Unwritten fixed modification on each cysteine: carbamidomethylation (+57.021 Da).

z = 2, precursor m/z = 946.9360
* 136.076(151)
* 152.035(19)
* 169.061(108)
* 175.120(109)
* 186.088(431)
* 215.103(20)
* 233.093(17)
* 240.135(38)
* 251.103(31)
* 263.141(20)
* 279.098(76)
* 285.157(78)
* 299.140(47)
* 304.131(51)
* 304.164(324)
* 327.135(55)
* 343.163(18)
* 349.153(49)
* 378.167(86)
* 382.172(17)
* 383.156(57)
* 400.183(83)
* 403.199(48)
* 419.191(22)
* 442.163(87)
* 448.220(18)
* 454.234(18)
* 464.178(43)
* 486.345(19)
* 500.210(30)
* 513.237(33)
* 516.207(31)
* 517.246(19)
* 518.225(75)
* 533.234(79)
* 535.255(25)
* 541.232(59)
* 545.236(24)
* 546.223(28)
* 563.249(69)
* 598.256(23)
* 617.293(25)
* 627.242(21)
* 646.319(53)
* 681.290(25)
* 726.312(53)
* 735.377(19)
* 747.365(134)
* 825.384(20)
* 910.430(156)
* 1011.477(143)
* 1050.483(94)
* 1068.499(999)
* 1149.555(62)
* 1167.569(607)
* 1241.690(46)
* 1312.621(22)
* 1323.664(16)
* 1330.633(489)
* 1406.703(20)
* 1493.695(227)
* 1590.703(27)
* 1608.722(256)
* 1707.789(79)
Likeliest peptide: GQVDYYVGTYTINDER (confidence 99%)
Modifications: none
Chemical formula: C83H121N21O30
Monoisotopic mass: 1891.8588 Da
Cleavages seen: 14 of 15
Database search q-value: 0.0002
Order not shown by the fragments: G1-Q2
Identified fragments:
* 175.120 = y1
* 304.164 = y2
* 419.191 = y3
* 533.234 = y4
* 646.319 = y5
* 747.365 = y6
* 910.430 = y7
* 1011.477 = y8
* 1068.499 = y9
* 1167.569 = y10
* 1330.633 = y11
* 1493.695 = y12
* 1608.722 = y13
* 1707.789 = y14
* 186.088 = b2
* 285.157 = b3
* 400.183 = b4
* 563.249 = b5
* 726.312 = b6
* 825.384 = b7
* 516.207 = y4-NH3
* 1050.483 = y9-H2O
* 1149.555 = y10-H2O
* 1312.621 = y11-H2O
* 1590.703 = y13-H2O
* 169.061 = b2-NH3
* 382.172 = b4-H2O
* 383.156 = b4-NH3
* 545.236 = b5-H2O
* 546.223 = b5-NH3
* 535.255 = a5
* 215.103 = int VD
* 251.103 = int DY-CO
* 263.141 = int YV
* 279.098 = int DY
* 299.140 = int YY-CO
* 327.135 = int YY
* 343.163 = int QVD
* 378.167 = int VDY
* 442.163 = int DYY
* 541.232 = int VDYY
* 136.076 = imm. Y

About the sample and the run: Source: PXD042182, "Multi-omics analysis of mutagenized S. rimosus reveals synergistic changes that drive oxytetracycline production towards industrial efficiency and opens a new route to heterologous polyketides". Material from Streptomyces rimosus subsp. rimosus was analysed. The sample: material: cells. The proteins had been digested by trypsin. Spectra from Q Exactive HF. These are deconvoluted peaks, so an ion of higher charge, the precursor included, can appear at its 1+ m/z.